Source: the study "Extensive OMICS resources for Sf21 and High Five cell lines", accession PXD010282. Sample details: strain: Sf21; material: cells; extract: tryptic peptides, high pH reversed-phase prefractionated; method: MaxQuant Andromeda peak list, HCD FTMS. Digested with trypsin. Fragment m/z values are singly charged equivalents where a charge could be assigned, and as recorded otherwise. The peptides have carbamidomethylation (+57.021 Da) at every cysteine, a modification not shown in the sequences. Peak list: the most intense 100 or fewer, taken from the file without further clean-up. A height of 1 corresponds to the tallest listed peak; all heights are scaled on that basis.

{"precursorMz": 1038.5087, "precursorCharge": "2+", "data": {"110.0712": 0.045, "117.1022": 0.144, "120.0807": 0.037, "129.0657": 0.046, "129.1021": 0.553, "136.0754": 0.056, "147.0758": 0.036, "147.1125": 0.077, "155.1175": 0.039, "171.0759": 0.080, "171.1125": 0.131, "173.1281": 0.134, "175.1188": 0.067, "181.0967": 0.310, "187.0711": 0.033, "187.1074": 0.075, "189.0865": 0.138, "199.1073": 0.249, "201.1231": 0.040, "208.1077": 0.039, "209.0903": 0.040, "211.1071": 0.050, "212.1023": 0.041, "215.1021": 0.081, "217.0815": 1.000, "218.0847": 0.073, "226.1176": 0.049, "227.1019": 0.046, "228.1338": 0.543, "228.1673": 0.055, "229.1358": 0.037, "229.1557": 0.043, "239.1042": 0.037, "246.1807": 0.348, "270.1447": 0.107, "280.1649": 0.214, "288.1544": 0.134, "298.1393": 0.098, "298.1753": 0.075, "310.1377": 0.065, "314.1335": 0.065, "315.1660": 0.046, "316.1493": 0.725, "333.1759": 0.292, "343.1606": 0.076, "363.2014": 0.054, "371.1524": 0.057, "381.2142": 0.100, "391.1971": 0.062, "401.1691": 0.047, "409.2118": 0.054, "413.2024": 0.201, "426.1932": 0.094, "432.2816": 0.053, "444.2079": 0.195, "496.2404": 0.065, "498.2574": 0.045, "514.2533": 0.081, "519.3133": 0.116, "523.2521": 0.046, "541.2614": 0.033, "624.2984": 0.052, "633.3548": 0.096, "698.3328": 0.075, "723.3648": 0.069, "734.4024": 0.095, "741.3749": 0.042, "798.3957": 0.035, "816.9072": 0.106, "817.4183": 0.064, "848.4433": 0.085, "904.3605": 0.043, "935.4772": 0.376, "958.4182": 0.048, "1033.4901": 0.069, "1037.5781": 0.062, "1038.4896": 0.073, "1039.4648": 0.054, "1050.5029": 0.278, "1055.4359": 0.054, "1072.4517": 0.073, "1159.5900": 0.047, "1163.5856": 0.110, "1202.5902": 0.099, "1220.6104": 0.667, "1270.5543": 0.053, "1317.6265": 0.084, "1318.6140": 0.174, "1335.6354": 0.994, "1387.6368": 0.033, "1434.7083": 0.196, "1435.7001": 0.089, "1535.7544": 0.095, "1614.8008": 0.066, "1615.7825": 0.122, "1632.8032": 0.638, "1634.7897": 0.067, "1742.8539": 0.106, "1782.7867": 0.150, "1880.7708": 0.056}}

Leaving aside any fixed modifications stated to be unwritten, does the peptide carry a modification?
Yes; deamidation on N8.

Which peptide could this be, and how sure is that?
TDVQPTVN[Deamidated]GIDSNTNSSVKV
Match confidence: 99%

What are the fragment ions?
217.0815 b2, 1335.6354 y13, 316.1493 b3, 1220.6104 y12, 1632.8032 y16, 228.1338 internal VQ, 935.4772 y9, 246.1807 y2, 181.0967 internal PT-H2O, 1050.5029 y10, 199.1073 internal PT, 280.1649 internal PTV-H2O, 413.2024 internal PTVN[Deamidated], 1434.7083 y14, 444.2079 b4, 1318.6140 y13-NH3, 189.0865 a2, 173.1281 internal TV-CO, 288.1544 a3, 171.1125 internal GI, 1615.7825 y16-NH3, 519.3133 y5, 1163.5856 y11, 1742.8539 y17-H2O, 816.9072 y16^2, 1202.5902 y12-H2O, 298.1393 b3-H2O, 633.3548 y6, 734.4024 y7, 1535.7544 y15, 426.1932 b4-H2O, 1435.7001 y14 isotope, 848.4433 y8, 1317.6265 y13-H2O, 215.1021 internal DV, 343.1606 internal DVQ, 187.1074 internal SV, 298.1753 internal PTV, 218.0847 b2 isotope, 723.3648 b7-H2O, 1614.8008 y16-H2O, 432.2816 y4, 624.2984 b6-H2O, 226.1176 internal QP, 401.1691 internal N[Deamidated]GID, 523.2521 b5-H2O, 229.1557 y2-NH3, 741.3749 b7, 201.1231 internal TV, 229.1358 internal VQ isotope, 541.2614 b5

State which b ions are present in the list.
b2, b3, b4, b5 and b7.

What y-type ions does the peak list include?
y2, y4, y5, y6, y7, y8, y9, y10, y11, y12, y13, y14, y15 and y16.

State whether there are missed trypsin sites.
Total missed: 1 (after K19).

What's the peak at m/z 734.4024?
m/z 734.4024 = y7; the last 7 residues (TNSSVKV), charge 1+.